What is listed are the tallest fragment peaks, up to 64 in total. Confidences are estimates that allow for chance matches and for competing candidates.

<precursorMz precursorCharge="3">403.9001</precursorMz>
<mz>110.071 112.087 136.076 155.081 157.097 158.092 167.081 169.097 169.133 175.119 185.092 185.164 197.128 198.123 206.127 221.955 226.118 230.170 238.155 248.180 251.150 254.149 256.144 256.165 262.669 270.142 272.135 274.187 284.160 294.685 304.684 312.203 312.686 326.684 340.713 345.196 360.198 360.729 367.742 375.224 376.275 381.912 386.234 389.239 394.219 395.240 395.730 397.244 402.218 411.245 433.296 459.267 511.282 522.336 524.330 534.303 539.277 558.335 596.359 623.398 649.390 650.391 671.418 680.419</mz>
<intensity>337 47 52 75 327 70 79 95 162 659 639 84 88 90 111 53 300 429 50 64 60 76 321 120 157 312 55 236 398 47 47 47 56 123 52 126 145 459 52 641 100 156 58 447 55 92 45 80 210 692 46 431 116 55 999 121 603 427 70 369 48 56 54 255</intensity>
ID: [TMT6plex]-N[Deamidated]GHIVVANR
Confidence: fairly high
PTMs: a TMT 6/10/11-plex tag on the N-terminus and deamidation on N1
Precursor mass error: -3.6 ppm
Share of listed intensity explained: 32%
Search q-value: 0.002
Order not fixed by the main ion series: A7-N8
Ion assignments: 110.07 = imm H | 112.09 = imm R-NH3 | 158.09 = y1-NH3 | 175.12 = y1 | 230.17 = intact tag | 270.14 = b3++ | 272.14 = y2-NH3 | 326.68 = b4++ | 345.20 = b1 | 360.20 = y3 | 402.22 = b2 | 459.27 = y4 | 511.28 = a3 | 539.28 = b3 | 558.34 = y5 | 671.42 = y6

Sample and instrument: The sample derives from Oceanidesulfovibrio marinus. A sulfate-reducing bacterium isolated from deep-sea cold seep sediment was grown in sulfate-reducing medium with different added sulfur sources (sulfate, thiosulfate, sulfite, sulfide) or incubated in situ at a cold seep versus the laboratory, and its proteome was compared by TMT-labelled quantitative proteomics. The runs are high-pH reverse-phase fractions of a pooled TMT-labelled peptide mixture. Conditions of this sample: run type: fraction series; strain: CS1; material: cells. The digest was prepared with trypsin. Run on Q Exactive Plus, fragmented with HCD.